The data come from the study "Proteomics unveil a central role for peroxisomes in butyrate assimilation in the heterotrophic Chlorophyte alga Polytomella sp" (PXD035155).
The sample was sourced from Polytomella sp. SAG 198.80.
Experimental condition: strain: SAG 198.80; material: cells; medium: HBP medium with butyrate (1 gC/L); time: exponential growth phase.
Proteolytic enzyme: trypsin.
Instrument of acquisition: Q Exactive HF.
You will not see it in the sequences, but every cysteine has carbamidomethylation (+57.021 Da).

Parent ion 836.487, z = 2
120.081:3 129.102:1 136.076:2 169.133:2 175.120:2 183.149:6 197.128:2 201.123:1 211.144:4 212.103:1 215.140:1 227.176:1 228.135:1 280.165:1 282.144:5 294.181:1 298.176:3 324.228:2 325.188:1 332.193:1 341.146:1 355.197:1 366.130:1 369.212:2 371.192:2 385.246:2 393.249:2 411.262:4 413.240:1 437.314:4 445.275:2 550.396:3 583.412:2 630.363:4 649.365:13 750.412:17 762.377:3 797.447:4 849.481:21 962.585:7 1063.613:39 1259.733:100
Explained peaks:
  120.08 immonium F
  129.10 y1-H2O
  169.13 internal-PV-CO
  183.15 internal-PI-CO
  197.13 internal-PV
  201.12 internal-VT
  211.14 internal-PI
  215.14 internal-TI
  280.17 internal-PVT-H2O
  282.14 b3-H2O
  298.18 internal-PVT
  332.19 y4
  385.25 a4
  411.26 internal-IPVT
  413.24 b4
  445.28 y5
  649.37 y7
  750.41 y8
  849.48 y9
  1063.61 y11
  1259.73 y13
Rank 1: TTPIPVTIVTGFLGAGK
Confidence: very strong, 99%
Could also be: none
Molecular formula: C78H130N18O22
Share of listed intensity explained: 82%
Backbone bonds with an ion: 7 of 16
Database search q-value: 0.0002